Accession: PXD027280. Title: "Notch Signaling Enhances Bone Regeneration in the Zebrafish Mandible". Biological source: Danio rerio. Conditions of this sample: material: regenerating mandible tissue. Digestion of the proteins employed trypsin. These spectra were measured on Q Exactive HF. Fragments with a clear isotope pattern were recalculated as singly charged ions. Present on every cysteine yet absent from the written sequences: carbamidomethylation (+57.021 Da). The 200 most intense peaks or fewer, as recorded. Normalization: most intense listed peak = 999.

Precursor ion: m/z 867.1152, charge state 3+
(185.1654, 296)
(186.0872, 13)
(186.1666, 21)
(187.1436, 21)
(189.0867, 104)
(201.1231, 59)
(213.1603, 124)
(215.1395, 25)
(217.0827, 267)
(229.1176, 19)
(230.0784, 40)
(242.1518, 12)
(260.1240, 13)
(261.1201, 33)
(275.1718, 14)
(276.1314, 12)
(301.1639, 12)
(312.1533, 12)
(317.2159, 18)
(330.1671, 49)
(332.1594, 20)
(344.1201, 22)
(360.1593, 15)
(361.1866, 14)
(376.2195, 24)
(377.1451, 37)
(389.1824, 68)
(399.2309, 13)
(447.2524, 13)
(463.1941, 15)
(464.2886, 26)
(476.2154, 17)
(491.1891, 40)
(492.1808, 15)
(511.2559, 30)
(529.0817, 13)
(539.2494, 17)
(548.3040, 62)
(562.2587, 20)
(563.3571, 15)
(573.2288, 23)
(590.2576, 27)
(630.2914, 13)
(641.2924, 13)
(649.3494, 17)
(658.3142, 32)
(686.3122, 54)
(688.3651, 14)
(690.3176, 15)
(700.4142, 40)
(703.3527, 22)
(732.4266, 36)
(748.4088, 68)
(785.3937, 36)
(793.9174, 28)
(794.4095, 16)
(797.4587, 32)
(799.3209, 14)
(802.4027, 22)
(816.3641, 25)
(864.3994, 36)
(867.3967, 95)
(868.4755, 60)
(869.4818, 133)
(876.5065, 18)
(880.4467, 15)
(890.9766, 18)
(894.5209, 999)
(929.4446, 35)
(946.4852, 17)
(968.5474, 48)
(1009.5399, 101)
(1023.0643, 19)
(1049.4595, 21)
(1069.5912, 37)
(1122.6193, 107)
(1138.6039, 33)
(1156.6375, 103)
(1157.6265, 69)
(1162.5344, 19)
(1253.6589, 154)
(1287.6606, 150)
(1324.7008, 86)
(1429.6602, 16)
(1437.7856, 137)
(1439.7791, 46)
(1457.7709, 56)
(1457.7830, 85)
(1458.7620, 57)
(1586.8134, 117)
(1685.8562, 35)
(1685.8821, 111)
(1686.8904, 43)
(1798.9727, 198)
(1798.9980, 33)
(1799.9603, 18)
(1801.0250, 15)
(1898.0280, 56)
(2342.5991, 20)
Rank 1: SELSGNFENAILAMLDPPHVFAVK (confidence 99%)
Calculated monoisotopic mass: 2598.3152 Da
Bonds covered: 14 of 23
Protein match: Annexin (anxa13, Q6PHG3)
Residues: 70-93
Peak annotations: y8 894.52 | b2 217.08 | y11 1253.66 | y13 1437.79 | y10 1122.62 | a2 189.09 | y9 1009.54 | y12 1324.70 | int(LS) 201.12 | b3 330.17 | y6 700.41 | y7 797.46 | y4 464.29 | b10 1049.46 | b11 1162.53 | int(LD) 229.12 | y3 317.22 | y5 563.36 | int(MLD) 360.16 | y4-NH3 447.25 | y7 2+ 399.23 | int(NA) 186.09 | b3-H2O 312.15